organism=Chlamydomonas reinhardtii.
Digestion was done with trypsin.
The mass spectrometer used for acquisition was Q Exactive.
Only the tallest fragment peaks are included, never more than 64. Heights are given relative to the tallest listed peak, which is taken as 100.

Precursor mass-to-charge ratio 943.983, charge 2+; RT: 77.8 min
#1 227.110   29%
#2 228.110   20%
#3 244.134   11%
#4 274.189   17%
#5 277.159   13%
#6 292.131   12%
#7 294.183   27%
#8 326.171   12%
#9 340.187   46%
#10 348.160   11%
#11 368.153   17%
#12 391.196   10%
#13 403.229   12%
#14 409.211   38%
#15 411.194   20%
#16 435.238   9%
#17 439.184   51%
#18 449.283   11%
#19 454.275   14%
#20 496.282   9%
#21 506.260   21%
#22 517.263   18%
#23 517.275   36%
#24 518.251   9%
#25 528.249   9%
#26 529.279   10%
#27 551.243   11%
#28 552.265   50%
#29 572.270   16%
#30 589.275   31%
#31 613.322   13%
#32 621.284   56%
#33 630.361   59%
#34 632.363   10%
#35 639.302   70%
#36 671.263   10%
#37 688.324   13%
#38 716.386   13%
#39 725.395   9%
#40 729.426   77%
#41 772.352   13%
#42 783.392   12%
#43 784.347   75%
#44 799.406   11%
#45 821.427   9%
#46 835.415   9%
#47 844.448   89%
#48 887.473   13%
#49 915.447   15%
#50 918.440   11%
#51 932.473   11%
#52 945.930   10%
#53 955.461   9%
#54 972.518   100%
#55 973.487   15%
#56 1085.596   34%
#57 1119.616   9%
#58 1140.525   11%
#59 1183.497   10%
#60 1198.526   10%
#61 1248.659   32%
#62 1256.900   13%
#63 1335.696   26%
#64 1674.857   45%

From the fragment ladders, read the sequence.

The precursor's neutral mass is 1885.951 Da, given m/z 943.983 and charge 2+.

Stepping through the y ions from the C-terminus, beginning from water plus a proton (19.018):
y2 274.189: +255.171 = a gap, perhaps R + V
y3 403.229: +129.040 = E
y4 517.275: +114.046 = N
y5 630.361: +113.086 = L/I
y6 729.426: +99.065 = V
y7 844.448: +115.022 = D
y8 972.518: +128.070 = Q
y9 1085.596: +113.078 = L/I
y10 1248.659: +163.063 = Y
y11 1335.696: +87.037 = S
y 1674.857: +339.161 = an unread stretch
Remainder from the last y ion to MH+: 212.10 = an unread stretch

b-ion ladder, read starting at the N-terminus, from a single proton (1.007):
b 439.184: +438.177 = an unread stretch
b 552.265: +113.081 = L/I
b 639.302: +87.037 = S
b 915.447: +276.145 = a gap, perhaps L/I + Y

Between the cleavages of b 439.184 and y 1674.857, by the precursor mass: 226.08 = an unread stretch

What the steps support is [212.10 Da][226.08 Da]LSYLQDVLNE[255.171 Da]; they leave the rest open. I and L are not distinguished.

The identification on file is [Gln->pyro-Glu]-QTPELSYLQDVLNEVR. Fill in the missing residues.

[Gln->pyro-Glu]-QT weighs 212.080, for the gap of 212.10.
PE weighs 226.095, for the gap of 226.08.
VR weighs 255.170, for the gap of 255.171.
Peptide mass: 1885.942 Da (calculated).

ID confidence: 99%
Labelled peaks: 274.189 (y2), 292.131 (b3-H2O), 340.187 (int PEL), 403.229 (y3), 439.184 (b4), 517.275 (y4), 552.265 (b5), 613.322 (y5-NH3), 621.284 (b6-H2O), 630.361 (y5), 639.302 (b6), 716.386 (y12-NH3++), 729.426 (y6), 784.347 (b7-H2O), 844.448 (y7), 915.447 (b8), 972.518 (y8), 1085.596 (y9), 1140.525 (b10-H2O), 1248.659 (y10), 1335.696 (y11), 1674.857 (y14)